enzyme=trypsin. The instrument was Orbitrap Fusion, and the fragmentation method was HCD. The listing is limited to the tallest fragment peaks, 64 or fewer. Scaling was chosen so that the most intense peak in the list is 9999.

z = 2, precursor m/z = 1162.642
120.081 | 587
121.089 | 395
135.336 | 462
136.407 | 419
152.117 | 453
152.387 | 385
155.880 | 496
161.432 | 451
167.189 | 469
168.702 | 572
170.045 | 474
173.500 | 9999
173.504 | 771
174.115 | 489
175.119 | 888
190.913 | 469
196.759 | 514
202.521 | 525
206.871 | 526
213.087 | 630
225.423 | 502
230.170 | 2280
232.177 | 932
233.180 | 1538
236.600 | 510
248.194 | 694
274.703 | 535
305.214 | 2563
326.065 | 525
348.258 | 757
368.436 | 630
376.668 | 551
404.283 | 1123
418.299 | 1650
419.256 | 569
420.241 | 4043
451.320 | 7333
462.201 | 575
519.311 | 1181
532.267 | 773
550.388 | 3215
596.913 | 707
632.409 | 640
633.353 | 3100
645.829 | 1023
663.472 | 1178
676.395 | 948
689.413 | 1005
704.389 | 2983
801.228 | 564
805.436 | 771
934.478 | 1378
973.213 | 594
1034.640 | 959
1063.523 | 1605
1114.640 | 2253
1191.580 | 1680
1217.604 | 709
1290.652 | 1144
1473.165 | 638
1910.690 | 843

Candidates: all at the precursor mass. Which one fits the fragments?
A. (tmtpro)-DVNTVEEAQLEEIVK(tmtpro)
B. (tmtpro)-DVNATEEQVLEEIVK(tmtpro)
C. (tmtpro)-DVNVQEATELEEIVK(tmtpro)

It is B, (tmtpro)-DVNATEEQVLEEIVK(tmtpro). A count of matched b and y ions gives 8 for A, 13 for B and 8 for C.

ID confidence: confident, 99%
Annotated peaks: 451.320 -> y1+ | 550.388 -> y2+ | 663.472 -> y3+ | 1034.640 -> y6+ | 420.241 -> b1+ | 519.311 -> b2+ | 633.353 -> b3+ | 704.389 -> b4+ | 805.436 -> b5+ | 934.478 -> b6+ | 1063.523 -> b7+ | 1191.580 -> b8+ | 1290.652 -> b9+ | 676.395 -> a4+ | 305.214 -> cleaved tag